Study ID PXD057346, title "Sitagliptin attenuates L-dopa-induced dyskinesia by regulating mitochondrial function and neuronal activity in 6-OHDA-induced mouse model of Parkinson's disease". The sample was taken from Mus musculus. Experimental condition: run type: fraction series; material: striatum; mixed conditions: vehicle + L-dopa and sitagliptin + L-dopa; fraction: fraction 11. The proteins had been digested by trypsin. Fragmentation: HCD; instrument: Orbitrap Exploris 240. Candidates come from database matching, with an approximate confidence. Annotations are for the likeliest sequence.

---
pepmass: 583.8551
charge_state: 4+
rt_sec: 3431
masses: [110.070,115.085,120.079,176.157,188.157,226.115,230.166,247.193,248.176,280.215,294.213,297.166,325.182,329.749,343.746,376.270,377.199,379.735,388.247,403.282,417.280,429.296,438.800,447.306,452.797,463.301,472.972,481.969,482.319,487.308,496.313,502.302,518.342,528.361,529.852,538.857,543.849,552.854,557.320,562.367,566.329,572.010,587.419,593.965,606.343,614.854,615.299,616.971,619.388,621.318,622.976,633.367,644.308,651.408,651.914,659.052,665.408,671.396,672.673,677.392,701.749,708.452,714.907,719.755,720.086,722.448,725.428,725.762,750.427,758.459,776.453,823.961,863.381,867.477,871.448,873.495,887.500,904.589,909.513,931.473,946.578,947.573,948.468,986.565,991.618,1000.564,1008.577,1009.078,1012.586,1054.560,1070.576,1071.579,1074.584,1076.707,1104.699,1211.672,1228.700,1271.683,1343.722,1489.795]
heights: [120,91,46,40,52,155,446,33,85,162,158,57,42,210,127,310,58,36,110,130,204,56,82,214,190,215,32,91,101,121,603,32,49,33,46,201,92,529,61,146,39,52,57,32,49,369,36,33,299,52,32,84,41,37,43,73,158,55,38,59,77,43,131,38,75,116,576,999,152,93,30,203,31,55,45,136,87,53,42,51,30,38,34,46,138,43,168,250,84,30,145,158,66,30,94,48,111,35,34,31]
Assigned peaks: 376.270 is y1 | 463.301 is y2 | 562.367 is y3 | 619.388 is y4 | 388.247 is y5^2+ | 502.302 is y7^2+ | 566.329 is y8^2+ | 1228.700 is y9 | 614.854 is y9^2+ | 671.396 is y10^2+ | 714.907 is y11^2+ | 750.427 is y12^2+ | 823.961 is y13^2+ | 873.495 is y14^2+ | 587.419 is b1 | 294.213 is b1^2+ | 343.746 is b2^2+ | 417.280 is b3^2+ | 904.589 is b4 | 452.797 is b4^2+ | 991.618 is b5 | 496.313 is b5^2+ | 1104.699 is b6 | 552.854 is b6^2+ | 665.408 is b8^2+ | 572.010 is b11^3+ | 758.459 is y5-NH3 | 379.735 is y5-NH3^2+ | 887.500 is y6-NH3 | 986.565 is y7-NH3 | 557.320 is y8-H2O^2+ | 1211.672 is y9-NH3 | 606.343 is y9-NH3^2+ | 487.308 is b5-H2O^2+ | 543.849 is b6-H2O^2+ | 1076.707 is a6 | 226.115 is internal-PQ | 325.182 is internal-PQV | 120.079 is imm(F) | 230.166 is intact tag
Proposed peptide: (tmt)-K(tmt)VFASLPQVERGVSK(tmt) - 0.99
Elemental formula: C98[13C]12H185N24[15N]3O27 | Calculated mass: 2331.4247 Da | Precursor error: -14.3 ppm | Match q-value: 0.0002 | Protein match: WD repeat-containing protein 1 (Wdr1, O88342) | Location: 7-21 | Protein's organism: Mus musculus | Neutral mass: 2331.391 Da